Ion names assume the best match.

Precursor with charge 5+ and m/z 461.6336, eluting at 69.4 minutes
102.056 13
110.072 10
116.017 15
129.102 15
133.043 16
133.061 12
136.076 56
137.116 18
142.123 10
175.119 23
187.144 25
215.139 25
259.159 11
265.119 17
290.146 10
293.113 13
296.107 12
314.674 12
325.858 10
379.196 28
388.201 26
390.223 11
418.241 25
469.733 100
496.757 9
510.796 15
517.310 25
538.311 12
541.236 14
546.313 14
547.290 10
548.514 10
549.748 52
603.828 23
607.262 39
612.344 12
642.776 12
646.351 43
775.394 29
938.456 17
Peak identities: 102.056 (immonium E); 110.072 (immonium H); 133.043 (immonium C(cam)); 136.076 (immonium Y); 175.119 (y1); 187.144 (a2); 215.139 (b2); 259.159 (y4++); 265.119 (int YE-CO); 290.146 (y2); 293.113 (int YE); 314.674 (y5-H2O++); 379.196 (y6-H2O++); 388.201 (y6++); 390.223 (b7++); 418.241 (y3); 469.733 (y7++); 510.796 (b9++); 517.310 (y4); 541.236 (y8-NH3++); 546.313 (b10++); 549.748 (y8++); 603.828 (b11++); 607.262 (y9++); 642.776 (y10++); 646.351 (y5); 775.394 (y6); 938.456 (y7)
Peptide: LTGIKHELQAN[Deamidated]C[Carbamidomethyl]YEEVKDR
Reliability: 99%
Mods: deamidation on N11 and carbamidomethylation on C12 | Chemical formula: C98H158N28O34S | Calculated monoisotopic mass: 2303.1216 Da | Matched intensity: 83% | From protein: Cofilin-1 (CFL1, P23528) | Position in protein: 128-146 | Neutral mass: 2303.132 Da | Residues whose order the peaks leave open: L1-T2, G3-E7, L8-Q9

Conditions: The sample was sourced from Homo sapiens. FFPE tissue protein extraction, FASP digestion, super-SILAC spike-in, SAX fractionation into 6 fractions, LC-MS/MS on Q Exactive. Experimental condition: material: FFPE prostate tissue; extract: whole cell protein extract; method: super-SILAC spike-in, SAX fractionation, Q Exactive. Digestion protease: trypsin. Tandem mass spectra were obtained by HCD.